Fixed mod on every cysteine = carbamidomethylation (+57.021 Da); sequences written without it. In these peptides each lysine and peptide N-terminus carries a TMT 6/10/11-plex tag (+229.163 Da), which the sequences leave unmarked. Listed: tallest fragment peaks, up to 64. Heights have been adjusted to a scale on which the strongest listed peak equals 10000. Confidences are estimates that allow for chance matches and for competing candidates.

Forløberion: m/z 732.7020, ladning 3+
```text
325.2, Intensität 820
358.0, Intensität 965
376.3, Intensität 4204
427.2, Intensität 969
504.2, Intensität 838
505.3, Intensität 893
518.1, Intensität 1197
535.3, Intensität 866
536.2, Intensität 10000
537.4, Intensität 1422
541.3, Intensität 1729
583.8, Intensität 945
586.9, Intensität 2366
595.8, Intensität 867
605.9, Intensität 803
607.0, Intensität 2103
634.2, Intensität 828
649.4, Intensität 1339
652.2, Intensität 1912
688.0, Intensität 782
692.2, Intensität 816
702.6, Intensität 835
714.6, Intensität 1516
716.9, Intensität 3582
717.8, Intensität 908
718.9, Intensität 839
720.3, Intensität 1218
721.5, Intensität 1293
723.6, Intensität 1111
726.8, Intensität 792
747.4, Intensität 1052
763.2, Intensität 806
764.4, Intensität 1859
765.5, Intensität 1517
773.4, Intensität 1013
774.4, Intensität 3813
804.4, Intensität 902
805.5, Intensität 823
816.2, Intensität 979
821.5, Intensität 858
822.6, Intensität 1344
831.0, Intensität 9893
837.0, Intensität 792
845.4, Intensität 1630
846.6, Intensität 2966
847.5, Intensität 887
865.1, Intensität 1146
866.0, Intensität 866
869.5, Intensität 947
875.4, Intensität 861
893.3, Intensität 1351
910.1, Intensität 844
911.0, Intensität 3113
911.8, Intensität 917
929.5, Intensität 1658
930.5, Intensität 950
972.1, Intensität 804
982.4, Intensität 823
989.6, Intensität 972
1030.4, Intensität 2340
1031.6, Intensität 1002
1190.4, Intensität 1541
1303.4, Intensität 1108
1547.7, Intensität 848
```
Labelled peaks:
y1	376.3
y2	536.2
y3	649.4
y3^2	325.2
y4	764.4
y5	893.3
y7^2	583.8
y8^2	634.2
b5	816.2
b6	929.5
b7	1030.4
b8	1190.4
b8^2	595.8
b9	1303.4
b9^2	652.2
b10^2	716.9
b11	1547.7
b11^2	774.4
b12^2	831.0
b13^2	911.0
y4-NH3	747.4
y5-H2O	875.4
b8-H2O^2	586.9
prec-H2O^3	726.8
y2 iso1	537.4
b6 iso1	930.5
b7 iso1	1031.6
Call: IDEDNLTCLEDLCK - very strong, 99%
PTMs: only the fixed ones
Molecular formula: C86[13C]8H156N20[15N]2O33S2
Theoretical neutral mass: 2195.0856 Da
Share of listed intensity explained: 60%
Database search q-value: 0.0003
Protein: Caspase-10 (CASP10, Q92851)
Taxon: Homo sapiens
Observed mass: 2195.084 Da
Residues whose order the peaks leave open: I1-N5

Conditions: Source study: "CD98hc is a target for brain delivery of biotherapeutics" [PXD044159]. In terms of species, the sample is from Homo sapiens. Digested with trypsin. The instrument was Orbitrap Fusion, and the fragmentation method was CID. Fragment m/z values are accurate only to about 0.5.